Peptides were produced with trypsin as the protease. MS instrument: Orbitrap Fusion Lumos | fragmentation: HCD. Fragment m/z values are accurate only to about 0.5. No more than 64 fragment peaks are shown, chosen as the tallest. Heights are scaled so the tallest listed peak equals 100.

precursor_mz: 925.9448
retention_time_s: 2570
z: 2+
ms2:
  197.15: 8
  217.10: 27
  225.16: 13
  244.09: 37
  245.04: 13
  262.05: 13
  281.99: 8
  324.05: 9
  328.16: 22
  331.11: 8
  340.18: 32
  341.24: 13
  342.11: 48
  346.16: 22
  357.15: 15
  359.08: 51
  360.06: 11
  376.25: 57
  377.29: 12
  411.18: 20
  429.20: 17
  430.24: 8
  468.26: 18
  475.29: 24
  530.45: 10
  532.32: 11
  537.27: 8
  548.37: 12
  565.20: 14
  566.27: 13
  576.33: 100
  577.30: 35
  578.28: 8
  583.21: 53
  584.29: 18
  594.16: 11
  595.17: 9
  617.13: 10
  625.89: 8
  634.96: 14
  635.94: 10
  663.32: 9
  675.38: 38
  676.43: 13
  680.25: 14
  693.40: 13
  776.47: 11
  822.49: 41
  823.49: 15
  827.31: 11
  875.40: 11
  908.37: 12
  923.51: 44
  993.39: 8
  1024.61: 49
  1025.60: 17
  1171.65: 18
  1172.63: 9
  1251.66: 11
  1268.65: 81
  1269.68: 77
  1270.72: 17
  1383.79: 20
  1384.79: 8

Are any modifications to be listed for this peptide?
Yes. Present: cyclisation to pyroglutamate on the N-terminus.

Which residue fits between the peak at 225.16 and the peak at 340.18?
For a gap of 115.02, the match is aspartate (D), with residue mass 115.03.

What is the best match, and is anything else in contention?
1. (-17.03)-QLDQDPFTTFVTVNDK, 0.99

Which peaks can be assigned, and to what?
a2 197.15, b2 225.16, y2 262.05, b3 340.18, y3 376.25, y3 M+1 377.29, b4 468.26, y4 475.29, b5-H2O 565.20, y5 576.33, y5 M+1 577.30, b5 583.21, b5 M+1 584.29, y11-H2O^2 625.89, y11^2 634.96, b6-NH3 663.32, y6 675.38, y6 M+1 676.43, b6 680.25, y7 822.49, y7 M+1 823.49, b7 827.31, y8 923.51, y9 1024.61, y9 M+1 1025.60, y10 1171.65, y10 M+1 1172.63, y11-NH3 1251.66, y11 1268.65, y11 M+1 1269.68, y12 1383.79, y12 M+1 1384.79

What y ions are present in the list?
y2, y3, y4, y5, y6, y7, y8, y9, y10, y11 and y12.